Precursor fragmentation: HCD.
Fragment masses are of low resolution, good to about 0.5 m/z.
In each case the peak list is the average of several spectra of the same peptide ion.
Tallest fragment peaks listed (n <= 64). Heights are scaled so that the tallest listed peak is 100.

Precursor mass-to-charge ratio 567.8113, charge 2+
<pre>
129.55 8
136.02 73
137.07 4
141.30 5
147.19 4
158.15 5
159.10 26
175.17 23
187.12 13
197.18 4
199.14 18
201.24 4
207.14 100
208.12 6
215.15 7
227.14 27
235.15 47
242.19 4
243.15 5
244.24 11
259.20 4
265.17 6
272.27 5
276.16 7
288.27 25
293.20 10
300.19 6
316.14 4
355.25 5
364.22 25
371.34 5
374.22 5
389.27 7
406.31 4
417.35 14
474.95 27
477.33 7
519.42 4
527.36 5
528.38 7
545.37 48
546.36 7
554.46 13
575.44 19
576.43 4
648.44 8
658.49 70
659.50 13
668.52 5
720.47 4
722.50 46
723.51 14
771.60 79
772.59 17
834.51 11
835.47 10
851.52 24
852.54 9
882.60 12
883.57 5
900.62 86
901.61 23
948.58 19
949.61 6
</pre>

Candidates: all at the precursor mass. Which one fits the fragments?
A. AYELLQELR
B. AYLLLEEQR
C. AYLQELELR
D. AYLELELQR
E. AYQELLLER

Candidate A. Matched fragment ions of the b and y series: 10 for A, 3 for B, 7 for C, 6 for D and 6 for E.

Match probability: 99%
Fragment matches: y1 +R 175.17; y2 +L 288.27; y3 +E 417.35; y4 +Q 545.37; y5 +L 658.49; y6 +L 771.60; y7 +E 900.62; b2 +AY 235.15; b3 +E 364.22; b4 +L 477.33; y1-NH3 158.15; y4-H2O 527.36; y4-NH3 528.38; y7-H2O 882.60; a2 207.14; immonium Y 136.02; y4 isotope 546.36; y5 isotope 659.50; y6 isotope 772.59; y7 isotope 901.61